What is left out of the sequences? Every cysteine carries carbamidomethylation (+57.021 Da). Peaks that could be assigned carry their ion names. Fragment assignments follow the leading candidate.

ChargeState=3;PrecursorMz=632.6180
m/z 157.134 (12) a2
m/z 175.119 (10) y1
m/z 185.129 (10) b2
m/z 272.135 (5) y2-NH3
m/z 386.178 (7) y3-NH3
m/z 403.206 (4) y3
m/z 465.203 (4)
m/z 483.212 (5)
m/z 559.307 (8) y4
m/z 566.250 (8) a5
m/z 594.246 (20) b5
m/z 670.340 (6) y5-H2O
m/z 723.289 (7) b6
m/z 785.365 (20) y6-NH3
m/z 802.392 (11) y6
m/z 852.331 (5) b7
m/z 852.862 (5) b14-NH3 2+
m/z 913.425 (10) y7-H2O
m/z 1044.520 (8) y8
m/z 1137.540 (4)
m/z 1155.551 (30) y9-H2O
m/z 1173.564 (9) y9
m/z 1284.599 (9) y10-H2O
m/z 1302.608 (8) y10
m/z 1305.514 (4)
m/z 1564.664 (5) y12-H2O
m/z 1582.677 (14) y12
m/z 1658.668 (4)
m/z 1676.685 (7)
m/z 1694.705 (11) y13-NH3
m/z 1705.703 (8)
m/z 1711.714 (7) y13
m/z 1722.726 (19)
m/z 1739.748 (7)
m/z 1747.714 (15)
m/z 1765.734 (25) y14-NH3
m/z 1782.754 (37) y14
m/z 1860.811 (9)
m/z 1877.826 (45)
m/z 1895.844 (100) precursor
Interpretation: IAELEEELENERNNR with a calcium ion in place of two protons (+37.947 Da) (unlocalised)
Chance of being right: 0.90
Measured neutral mass: 1894.832 Da

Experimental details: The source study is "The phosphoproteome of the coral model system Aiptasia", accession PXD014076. The sample was prepared from Exaiptasia diaphana. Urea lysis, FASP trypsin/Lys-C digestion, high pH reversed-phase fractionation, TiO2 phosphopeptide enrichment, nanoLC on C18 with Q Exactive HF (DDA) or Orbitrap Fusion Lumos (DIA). Conditions of this sample: material: whole anemones; extract: TiO2 phosphopeptide enrichment after high pH fractionation. The digest was prepared with trypsin. Peaks come from MaxQuant's processed lists, in which most multiply charged fragments are given as 1+.